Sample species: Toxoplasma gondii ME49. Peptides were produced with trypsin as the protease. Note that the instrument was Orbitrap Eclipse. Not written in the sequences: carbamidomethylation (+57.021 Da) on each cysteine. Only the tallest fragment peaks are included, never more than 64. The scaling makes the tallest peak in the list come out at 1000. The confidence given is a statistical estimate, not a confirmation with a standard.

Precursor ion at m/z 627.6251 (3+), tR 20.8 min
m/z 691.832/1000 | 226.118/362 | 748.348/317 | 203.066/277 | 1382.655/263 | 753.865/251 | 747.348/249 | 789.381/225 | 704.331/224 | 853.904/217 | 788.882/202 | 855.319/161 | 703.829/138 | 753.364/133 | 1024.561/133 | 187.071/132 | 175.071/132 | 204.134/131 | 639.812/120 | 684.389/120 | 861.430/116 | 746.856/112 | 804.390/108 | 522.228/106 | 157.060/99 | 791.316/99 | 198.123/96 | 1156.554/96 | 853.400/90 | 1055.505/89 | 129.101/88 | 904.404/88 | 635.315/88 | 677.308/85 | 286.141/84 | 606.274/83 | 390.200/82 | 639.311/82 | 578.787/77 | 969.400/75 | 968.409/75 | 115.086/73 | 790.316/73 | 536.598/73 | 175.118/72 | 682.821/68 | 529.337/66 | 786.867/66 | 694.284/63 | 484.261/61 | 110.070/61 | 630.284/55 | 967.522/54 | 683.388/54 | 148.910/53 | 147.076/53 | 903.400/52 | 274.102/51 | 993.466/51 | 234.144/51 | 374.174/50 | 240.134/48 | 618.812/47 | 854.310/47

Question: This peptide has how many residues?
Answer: Residue count: 19.

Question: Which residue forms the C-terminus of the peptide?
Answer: K, that is, lysine.

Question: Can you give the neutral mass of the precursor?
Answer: 1879.853 Da = 3 × (m/z − 1.00728).

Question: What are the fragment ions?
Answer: 110.070: immonium H, 129.101: y(1)-18, 175.071: a(2), 187.071: int. DA, 198.123: int. PQ-28, 203.066: b(2), 204.134: y(2), 226.118: int. PQ, 274.102: b(3), 390.200: y(4), 522.228: int. PETGH, 578.787: y(12)^2, 606.274: y(6), 635.315: int. PETGHI, 677.308: y(7), 682.821: y(14)-18^2, 691.832: y(14)^2, 746.856: y(15)-18^2, 747.348: y(15)-17^2, 748.348: y(8), 804.390: y(16)^2, 861.430: y(9), 1055.505: y(11), 1156.554: y(12), 1382.655: y(14)

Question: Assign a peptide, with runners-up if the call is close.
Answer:
#1 SDAPQPETGHIAASEGEGK 0.99

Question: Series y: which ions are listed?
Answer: y2, y4, y6, y7, y8, y9, y11, y12, y14 and y16.

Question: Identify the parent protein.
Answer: Uncharacterized protein (TGME49_217480, A0A125YJJ2), residues 206 to 224.

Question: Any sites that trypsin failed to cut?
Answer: None.